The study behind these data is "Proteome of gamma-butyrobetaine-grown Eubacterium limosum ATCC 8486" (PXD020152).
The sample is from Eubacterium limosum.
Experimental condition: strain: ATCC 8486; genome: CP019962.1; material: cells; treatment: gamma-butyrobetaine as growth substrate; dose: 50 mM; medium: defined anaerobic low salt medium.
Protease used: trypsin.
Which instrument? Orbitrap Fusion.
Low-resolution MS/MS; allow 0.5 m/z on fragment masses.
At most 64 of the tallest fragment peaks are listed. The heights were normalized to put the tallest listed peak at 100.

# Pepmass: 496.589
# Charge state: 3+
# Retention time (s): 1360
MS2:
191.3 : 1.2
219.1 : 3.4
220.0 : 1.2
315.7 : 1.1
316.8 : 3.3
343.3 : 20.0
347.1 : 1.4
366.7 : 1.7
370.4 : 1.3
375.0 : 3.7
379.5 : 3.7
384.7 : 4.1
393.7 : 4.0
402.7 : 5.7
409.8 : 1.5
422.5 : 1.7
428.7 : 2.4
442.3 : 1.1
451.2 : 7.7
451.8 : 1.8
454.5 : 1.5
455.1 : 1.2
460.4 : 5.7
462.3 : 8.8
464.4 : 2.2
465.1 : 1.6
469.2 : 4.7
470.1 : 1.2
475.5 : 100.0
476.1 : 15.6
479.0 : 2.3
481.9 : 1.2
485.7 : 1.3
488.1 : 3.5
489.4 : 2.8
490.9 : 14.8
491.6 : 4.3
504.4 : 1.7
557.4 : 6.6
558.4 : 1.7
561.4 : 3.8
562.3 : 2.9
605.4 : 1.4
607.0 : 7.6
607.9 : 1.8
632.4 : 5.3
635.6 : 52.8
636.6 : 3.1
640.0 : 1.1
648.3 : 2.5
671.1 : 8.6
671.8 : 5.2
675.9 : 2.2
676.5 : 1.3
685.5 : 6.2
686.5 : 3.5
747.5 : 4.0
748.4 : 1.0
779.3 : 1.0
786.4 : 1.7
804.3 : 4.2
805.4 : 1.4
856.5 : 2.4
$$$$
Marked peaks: 561.4 -> y5; 632.4 -> y6 +A; 607.0 -> y11²⁺; 635.6 -> y12²⁺ +G; 671.1 -> y13²⁺ +A; 219.1 -> b2 +M[Oxidation]A; 856.5 -> b8; 428.7 -> b8²⁺; 464.4 -> b9²⁺ +A; 490.9 -> p-H2O³⁺
Likeliest peptide: M[Oxidation]AGVRPEVAGEIDK
Confidence: 99%
Mods: oxidation on M1; Formula: C62H106N18O22S; Monoisotopic mass: 1486.7450 Da; Explained intensity: 27%; Bonds covered: 5 of 13; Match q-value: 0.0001; Protein match: DUF8180 domain-containing protein (B2M23_08430, A0AAC9QTW2); Position in protein: 37-50; Observed mass: 1486.745 Da